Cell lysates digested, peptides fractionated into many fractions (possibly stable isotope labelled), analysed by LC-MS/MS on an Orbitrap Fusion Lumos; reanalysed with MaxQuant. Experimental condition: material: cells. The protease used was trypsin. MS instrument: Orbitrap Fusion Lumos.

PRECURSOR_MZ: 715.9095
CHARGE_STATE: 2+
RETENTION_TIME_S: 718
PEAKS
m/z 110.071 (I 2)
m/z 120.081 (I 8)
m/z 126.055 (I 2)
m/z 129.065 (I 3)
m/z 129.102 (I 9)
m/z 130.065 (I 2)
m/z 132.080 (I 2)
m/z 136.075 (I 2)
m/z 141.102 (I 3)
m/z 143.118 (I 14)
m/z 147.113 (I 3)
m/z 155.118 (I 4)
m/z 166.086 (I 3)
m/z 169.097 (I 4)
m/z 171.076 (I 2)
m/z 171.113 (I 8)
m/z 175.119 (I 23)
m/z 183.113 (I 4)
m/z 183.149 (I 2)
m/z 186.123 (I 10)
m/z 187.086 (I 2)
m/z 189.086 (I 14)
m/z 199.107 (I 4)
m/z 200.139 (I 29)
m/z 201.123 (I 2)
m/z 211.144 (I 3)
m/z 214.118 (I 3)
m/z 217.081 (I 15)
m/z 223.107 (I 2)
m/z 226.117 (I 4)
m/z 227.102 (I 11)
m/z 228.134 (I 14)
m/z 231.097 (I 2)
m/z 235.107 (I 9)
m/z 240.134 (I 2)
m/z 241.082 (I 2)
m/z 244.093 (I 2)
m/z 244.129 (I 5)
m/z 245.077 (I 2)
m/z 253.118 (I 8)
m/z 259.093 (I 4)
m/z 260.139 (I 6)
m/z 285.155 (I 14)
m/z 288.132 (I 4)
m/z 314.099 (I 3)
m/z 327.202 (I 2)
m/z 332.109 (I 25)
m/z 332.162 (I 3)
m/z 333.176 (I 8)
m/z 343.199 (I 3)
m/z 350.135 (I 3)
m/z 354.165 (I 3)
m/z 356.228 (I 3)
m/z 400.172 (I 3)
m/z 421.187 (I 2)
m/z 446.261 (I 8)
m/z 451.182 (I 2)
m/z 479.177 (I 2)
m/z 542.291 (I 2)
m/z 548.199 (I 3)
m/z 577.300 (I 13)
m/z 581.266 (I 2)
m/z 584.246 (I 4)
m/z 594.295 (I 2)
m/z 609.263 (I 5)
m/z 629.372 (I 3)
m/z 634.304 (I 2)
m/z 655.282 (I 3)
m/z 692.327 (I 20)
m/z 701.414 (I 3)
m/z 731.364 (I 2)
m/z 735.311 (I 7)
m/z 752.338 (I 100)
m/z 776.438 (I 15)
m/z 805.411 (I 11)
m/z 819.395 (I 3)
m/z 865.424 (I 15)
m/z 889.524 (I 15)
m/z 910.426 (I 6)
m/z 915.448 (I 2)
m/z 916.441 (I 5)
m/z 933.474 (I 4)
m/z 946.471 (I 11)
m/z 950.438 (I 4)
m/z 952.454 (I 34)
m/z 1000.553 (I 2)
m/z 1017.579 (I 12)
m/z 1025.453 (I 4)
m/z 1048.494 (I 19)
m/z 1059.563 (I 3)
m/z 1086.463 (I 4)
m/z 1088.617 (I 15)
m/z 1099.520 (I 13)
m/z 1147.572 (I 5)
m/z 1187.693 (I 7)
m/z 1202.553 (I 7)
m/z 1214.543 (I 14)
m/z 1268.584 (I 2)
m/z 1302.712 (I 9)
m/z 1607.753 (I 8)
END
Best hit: KDVAQIFNNILR
Probability correct: 0.99
Chemical formula: C64H107N19O18
Calculated monoisotopic mass: 1429.8041 Da
Error: +0.2 ppm
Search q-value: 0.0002
Measured neutral mass: 1429.804 Da
Order taken from the database: N8-L11
Ions assigned: y1 at 175.119, y5 at 629.372, y6 at 776.438, y7 at 889.524, y8 at 1017.579, y9 at 1088.617, y10 at 1187.693, y11 at 1302.712, b2 at 244.129, b3 at 343.199, b5 at 542.291, y8-NH3 at 1000.553, b2-H2O at 226.117, b2-NH3 at 227.102, F immonium at 120.081